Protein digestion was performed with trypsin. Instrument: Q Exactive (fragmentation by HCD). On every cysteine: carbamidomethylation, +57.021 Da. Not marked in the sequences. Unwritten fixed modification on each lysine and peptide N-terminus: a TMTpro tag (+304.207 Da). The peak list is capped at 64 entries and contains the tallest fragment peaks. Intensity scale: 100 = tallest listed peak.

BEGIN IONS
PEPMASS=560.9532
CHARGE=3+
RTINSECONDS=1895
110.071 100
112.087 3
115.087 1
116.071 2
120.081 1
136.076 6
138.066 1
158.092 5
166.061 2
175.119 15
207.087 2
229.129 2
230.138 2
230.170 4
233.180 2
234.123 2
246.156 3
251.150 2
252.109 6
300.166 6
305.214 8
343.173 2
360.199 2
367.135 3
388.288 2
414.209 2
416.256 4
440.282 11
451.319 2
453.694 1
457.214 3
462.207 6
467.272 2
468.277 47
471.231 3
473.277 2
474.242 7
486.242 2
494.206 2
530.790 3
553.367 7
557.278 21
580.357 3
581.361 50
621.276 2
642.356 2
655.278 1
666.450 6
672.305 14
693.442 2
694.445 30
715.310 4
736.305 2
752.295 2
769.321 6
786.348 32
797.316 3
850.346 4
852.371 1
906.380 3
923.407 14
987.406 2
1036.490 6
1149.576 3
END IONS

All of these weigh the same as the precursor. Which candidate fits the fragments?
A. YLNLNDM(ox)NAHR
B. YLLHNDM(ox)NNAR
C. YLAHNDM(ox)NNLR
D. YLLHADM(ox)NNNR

YLLHNDM(ox)NNAR, option B. Matches among the b and y ions: 3 for A, 15 for B, 3 for C and 8 for D.

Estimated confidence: 99%
Fragment ions: 110.07 immonium H; 112.09 immonium R-NH3; 136.08 immonium Y; 158.09 y1-NH3+; 175.12 y1+; 229.13 y2-NH3+; 246.16 y2+; 251.15 int(LH); 252.11 int(HN); 305.21 intact tag; 343.17 y3-NH3+; 360.20 y3+; 367.14 int(HND); 416.26 b4++; 440.28 a1+; 457.21 y4-NH3+; 462.21 y8-CH4SO++; 468.28 b1+; 473.28 b5++; 474.24 y4+; 494.21 y8++; 530.79 b6++; 553.37 a2+; 557.28 y5-CH4SO+; 581.36 b2+; 621.28 y5+; 666.45 a3+; 672.31 y6-CH4SO+; 694.45 b3+; 736.31 y6+; 786.35 y7-CH4SO+; 850.35 y7+; 923.41 y8-CH4SO+; 987.41 y8+; 1036.49 y9-CH4SO+; 1149.58 y10-CH4SO+